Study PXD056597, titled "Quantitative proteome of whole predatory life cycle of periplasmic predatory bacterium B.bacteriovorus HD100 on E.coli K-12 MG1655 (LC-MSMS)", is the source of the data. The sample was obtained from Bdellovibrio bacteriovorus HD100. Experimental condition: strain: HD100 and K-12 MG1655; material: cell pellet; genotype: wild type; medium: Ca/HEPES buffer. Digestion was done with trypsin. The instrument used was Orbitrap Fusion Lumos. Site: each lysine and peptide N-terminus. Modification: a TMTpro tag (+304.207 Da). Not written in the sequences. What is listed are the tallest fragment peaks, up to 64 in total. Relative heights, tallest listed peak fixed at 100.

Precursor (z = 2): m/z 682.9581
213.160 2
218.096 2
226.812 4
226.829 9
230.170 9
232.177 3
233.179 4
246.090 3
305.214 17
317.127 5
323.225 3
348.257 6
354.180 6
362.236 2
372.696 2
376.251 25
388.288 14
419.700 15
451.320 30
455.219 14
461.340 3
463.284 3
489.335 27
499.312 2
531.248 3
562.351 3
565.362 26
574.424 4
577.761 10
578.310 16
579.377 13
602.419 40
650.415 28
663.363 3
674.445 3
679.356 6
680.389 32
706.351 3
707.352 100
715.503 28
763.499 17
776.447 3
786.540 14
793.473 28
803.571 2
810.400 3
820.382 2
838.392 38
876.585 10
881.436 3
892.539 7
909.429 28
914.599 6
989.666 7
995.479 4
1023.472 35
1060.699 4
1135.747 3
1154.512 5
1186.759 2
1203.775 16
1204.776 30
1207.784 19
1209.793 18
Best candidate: ALLIAQK, near certain
PTMs: only the fixed ones | Chemical formula: C51[13C]14H115N11[15N]4O15 | Monoisotopic mass: 1363.9048 Da | Error: -2.3 ppm | Matched intensity: 34% | Bonds covered: 6 of 6 | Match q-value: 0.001 | Protein: Soluble lytic murein transglycosylase (Bd1285, Q6MNH0) | Organism: Bdellovibrio bacteriovorus
Peak assignments: 602.419 = b3 | 451.320 = y1 | 650.415 = y3 | 715.503 = b4 | 489.335 = b2 | 376.251 = b1 | 763.499 = y4 | 305.214 = intact tag | 786.540 = b5 | 579.377 = y2 | 876.585 = y5 | 989.666 = y6 | 914.599 = b6 | 348.257 = a1 | 574.424 = a3 | 562.351 = y2-17 | 674.445 = precursor-17^2 | 461.340 = a2
Probably co-isolated: GTDEMANMVIDNK [z=3] - 463.284 = b2 | 565.362 = y2 | 578.310 = b3 | 680.389 = y3 | 707.352 = b4 | 793.473 = y4 | 838.392 = b5 | 892.539 = y5 | 909.429 = b6 | 1023.472 = b7 | 1154.512 = b8